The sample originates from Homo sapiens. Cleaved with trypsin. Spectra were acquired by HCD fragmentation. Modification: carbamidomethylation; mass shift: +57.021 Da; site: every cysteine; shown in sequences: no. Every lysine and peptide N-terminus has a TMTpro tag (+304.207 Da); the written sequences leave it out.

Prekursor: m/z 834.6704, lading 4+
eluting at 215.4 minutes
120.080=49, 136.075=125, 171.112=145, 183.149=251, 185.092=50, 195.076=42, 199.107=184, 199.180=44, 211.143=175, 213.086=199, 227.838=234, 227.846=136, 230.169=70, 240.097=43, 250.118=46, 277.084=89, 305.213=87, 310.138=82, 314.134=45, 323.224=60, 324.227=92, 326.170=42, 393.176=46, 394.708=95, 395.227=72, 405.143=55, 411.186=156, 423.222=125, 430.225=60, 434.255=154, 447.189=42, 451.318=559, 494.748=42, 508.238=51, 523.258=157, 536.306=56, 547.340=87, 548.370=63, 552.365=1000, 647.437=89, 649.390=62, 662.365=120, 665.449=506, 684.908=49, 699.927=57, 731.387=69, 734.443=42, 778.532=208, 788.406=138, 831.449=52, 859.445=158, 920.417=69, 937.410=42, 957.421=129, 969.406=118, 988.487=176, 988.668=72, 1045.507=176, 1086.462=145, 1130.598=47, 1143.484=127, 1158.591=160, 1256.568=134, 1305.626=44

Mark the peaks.
immonium Y: 136.075
internal GL: 171.112
internal PL-CO: 183.149
internal PD-CO: 185.092
internal PT: 199.107
internal PL: 211.143
internal PD: 213.086
internal M[Oxidation]E: 277.084
cleaved tag: 305.213
internal PDP: 310.138
internal TPD: 314.134
internal PLL: 324.227
internal DPL: 326.170
internal M[Oxidation]EQ: 405.143
internal PTPD: 411.186
internal PDPL: 423.222
b(1): 434.255
internal EGLM[Oxidation]: 447.189
y(1): 451.318
internal PTPDP: 508.238
internal PDPLL: 536.306
b(2): 547.340
y(2): 552.365
y(3)-H2O: 647.437
internal PDPLLL: 649.390
b(3): 662.365
y(3): 665.449
y(10)²⁺: 699.927
b(4)-H3PO4: 731.387
y(4): 778.532
b(5)-H3PO4: 788.406
b(6)-H3PO4: 859.445
b(6): 957.421
b(7)-H3PO4: 988.487
y(6): 988.668
b(8)-H3PO4: 1045.507
b(7): 1086.462
b(8): 1143.484
b(9)-H3PO4: 1158.591
b(9): 1256.568
b(10)-H3PO4: 1305.626

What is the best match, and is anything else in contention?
{"ELDS[Phospho]GAEGLM[Oxidation]EQNYPTPDPLLLTK": "near certain"}

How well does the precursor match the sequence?
The m/z calculates to 834.6708, so the error is -0.5 ppm.